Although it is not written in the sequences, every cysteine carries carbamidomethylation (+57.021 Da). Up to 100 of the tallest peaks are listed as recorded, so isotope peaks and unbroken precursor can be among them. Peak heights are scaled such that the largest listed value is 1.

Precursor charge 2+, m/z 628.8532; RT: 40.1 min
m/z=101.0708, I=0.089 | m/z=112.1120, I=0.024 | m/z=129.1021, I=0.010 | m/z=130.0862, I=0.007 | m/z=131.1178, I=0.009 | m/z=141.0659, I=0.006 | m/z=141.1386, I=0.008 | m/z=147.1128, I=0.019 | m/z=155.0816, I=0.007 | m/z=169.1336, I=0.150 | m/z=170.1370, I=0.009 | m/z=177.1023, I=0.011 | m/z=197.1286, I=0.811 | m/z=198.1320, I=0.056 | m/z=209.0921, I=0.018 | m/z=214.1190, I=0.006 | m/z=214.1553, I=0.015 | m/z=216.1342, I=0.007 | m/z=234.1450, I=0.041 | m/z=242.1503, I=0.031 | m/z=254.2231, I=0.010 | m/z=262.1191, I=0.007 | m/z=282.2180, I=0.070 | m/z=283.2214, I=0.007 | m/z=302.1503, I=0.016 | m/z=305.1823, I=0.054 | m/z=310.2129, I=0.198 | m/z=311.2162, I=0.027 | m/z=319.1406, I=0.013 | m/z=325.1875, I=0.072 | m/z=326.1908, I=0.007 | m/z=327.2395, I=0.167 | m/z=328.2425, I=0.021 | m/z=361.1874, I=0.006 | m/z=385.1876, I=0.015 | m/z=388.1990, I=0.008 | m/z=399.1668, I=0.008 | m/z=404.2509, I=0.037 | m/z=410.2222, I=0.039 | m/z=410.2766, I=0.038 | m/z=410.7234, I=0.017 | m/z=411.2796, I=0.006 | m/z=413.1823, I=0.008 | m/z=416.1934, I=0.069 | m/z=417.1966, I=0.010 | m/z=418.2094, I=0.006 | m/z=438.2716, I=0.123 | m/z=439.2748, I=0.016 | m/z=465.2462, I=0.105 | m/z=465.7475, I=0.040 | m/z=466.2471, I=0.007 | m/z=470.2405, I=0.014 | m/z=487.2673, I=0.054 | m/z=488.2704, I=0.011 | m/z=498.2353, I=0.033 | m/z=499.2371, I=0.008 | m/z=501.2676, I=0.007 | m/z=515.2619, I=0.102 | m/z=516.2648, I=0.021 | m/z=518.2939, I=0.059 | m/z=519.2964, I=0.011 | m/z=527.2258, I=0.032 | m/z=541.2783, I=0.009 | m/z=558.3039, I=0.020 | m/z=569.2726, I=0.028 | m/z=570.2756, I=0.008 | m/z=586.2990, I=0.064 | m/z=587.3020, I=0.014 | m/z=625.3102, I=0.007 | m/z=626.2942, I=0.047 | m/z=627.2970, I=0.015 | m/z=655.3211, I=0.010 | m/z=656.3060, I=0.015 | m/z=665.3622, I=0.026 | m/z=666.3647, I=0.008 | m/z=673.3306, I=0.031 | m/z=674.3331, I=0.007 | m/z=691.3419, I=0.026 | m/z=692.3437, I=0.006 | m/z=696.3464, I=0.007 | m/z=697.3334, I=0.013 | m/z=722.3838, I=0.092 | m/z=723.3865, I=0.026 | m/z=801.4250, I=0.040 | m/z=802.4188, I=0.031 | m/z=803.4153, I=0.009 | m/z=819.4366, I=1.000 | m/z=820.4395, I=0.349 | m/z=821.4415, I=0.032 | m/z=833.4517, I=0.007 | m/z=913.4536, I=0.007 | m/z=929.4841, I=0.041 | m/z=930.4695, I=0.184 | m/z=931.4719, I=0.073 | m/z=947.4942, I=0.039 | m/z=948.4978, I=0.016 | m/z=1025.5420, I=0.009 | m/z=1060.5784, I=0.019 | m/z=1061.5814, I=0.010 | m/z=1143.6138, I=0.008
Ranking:
- [Delta:H(2)C(2)]-LGIQPGFNVASK [90%]
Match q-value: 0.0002
Protein match: Outer membrane protein beta-barrel domain-containing protein (CTM62_11425, A0A2D3L9X3)
Species: Prevotella intermedia
Neutral mass: 1255.692 Da
Stretches of unproven order: L1-G2
Ions assigned:
- y1, 147.1128
- y2, 234.1450
- y3, 305.1823
- y4, 404.2509
- y5, 518.2939
- y6, 665.3622
- y7, 722.3838
- y8, 819.4366
- y8(2+), 410.2222
- y9, 947.4942
- y10, 1060.5784
- b2, 197.1286
- b3, 310.2129
- b4, 438.2716
- y1-H2O, 129.1021
- y1-NH3, 130.0862
- y2-H2O, 216.1342
- y5-NH3, 501.2676
- y8-H2O, 801.4250
- y9-H2O, 929.4841
- y9-NH3, 930.4695
- y9-H2O(2+), 465.2462
- a1, 112.1120
- a2, 169.1336
- a3, 282.2180
- a4, 410.2766
- int. PG, 155.0816
- int. NV, 214.1190
- int. IQ-CO, 214.1553
- int. IQ, 242.1503
- int. FN, 262.1191
- int. PGF, 302.1503
- int. GFN, 319.1406
- int. FNV, 361.1874
- int. PGFN, 416.1934
- int. GFNV, 418.2094
- int. PGFNV, 515.2619
- int. PGFNVA, 586.2990
- imm Q, 101.0708
- a2 13C, 170.1370
- b2 13C, 198.1320
- a3 13C, 283.2214
- b3 13C, 311.2162
- y8(2+) 13C, 410.7234
- a4 13C, 411.2796
- int. PGFN 13C, 417.1966
- b4 13C, 439.2748
- y9-H2O(2+) 13C, 465.7475
- y9-H2O(2+) 13C2, 466.2471
- int. PGFNV 13C, 516.2648
- y5 13C, 519.2964
- int. PGFNVA 13C, 587.3020
- y6 13C, 666.3647
- y7 13C, 723.3865
- y8 13C, 820.4395
- y8 13C2, 821.4415
- y9-NH3 13C, 931.4719
- y9 13C, 948.4978
- y10 13C, 1061.5814

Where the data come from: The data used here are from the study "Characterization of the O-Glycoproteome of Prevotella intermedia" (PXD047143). Material from Prevotella intermedia ATCC 25611 = DSM 20706 was analysed. Recorded for this sample: strain: ATCC 25611. Cleaved with trypsin. Analysis was carried out on Orbitrap Fusion Lumos.